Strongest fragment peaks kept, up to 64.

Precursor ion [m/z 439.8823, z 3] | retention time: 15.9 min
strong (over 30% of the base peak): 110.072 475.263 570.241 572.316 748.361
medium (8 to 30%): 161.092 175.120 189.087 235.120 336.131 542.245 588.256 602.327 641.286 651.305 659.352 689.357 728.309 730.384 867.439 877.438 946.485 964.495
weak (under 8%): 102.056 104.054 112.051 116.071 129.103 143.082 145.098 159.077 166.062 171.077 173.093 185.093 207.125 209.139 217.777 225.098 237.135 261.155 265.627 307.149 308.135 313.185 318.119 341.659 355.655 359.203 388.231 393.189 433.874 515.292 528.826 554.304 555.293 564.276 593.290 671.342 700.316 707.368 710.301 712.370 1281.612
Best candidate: ESHPHASPSVNR - confident, 99%
Mods: none
Chemical formula: C54H84N20O19
Monoisotopic mass: 1316.6222 Da
Precursor mass error: +2.2 ppm
Share of listed intensity explained: 62%
Bonds covered: 8 of 11
Neutral mass: 1316.625 Da
Order not fixed by the main ion series: E1-H3, V10-N11
Peak assignments:
m/z 175.120: y1
m/z 388.231: y3
m/z 475.263: y4
m/z 572.316: y5
m/z 659.352: y6
m/z 730.384: y7
m/z 867.439: y8
m/z 964.495: y9
m/z 588.256: b5
m/z 554.304: y5-H2O
m/z 555.293: y5-NH3
m/z 712.370: y7-H2O
m/z 946.485: y9-H2O
m/z 336.131: b3-H2O
m/z 570.241: b5-H2O
m/z 641.286: b6-H2O
m/z 728.309: b7-H2O
m/z 102.056: a1
m/z 189.087: a2
m/z 433.874: prec-H2O^3
m/z 159.077: internal AS
m/z 185.093: internal SP
m/z 207.125: internal HP-CO
m/z 225.098: internal SH
m/z 235.120: internal HP
m/z 393.189: internal PHAS
m/z 110.072: imm H

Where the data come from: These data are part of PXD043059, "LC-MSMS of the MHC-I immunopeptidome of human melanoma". Species: Homo sapiens. Conditions of this sample: extract: MHC class I immunoprecipitated peptides. Was there a digestion step? No, the peptides were measured without protease treatment. The measurements were made on orbitrap.